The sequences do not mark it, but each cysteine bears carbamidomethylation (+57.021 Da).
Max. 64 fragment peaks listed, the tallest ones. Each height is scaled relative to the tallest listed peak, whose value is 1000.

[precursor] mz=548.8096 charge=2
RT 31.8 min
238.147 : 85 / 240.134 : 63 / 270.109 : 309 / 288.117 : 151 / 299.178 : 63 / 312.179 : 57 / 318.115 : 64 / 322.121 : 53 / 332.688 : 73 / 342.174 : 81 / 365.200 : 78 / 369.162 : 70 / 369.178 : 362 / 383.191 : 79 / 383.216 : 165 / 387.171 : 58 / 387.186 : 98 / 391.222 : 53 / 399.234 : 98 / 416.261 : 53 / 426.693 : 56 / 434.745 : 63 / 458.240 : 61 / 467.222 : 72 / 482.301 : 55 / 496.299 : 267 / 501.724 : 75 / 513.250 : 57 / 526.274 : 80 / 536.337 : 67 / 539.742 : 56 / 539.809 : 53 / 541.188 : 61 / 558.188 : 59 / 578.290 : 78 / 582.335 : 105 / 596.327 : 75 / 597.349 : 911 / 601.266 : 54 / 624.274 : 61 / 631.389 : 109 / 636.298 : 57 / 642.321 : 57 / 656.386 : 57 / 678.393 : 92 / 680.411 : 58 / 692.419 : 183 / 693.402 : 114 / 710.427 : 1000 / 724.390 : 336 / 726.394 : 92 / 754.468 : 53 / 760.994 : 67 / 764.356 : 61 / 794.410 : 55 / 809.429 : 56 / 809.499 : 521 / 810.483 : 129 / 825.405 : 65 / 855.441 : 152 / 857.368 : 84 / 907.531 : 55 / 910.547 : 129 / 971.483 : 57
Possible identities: {"DATVLTIAHR": "almost certain"}
Modifications: none | Theoretical neutral mass: 1095.6037 Da | Matched intensity: 54% | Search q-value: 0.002 | Observed mass: 1095.605 Da | Residues the ladder does not order: D1-A2, H9-R10
Ions assigned: {"710.427": "y_6", "597.349": "y_5", "809.499": "y_7", "369.178": "b_4-H2O", "270.109": "b_3-H2O", "496.299": "y_4", "692.419": "y_6-H2O", "383.216": "y_3", "288.117": "b_3", "910.547": "y_8", "693.402": "y_6-NH3", "387.186": "b_4", "299.178": "y_5++", "312.179": "y_2", "539.809": "precursor-H2O++"}

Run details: Material from Adineta vaga was analysed. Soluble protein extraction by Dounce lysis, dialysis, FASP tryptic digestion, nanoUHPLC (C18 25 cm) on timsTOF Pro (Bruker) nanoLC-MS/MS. Experimental condition: material: whole animal soluble protein extract. Peptides were generated by digestion with trypsin. What were the spectra measured on? timsTOF Pro.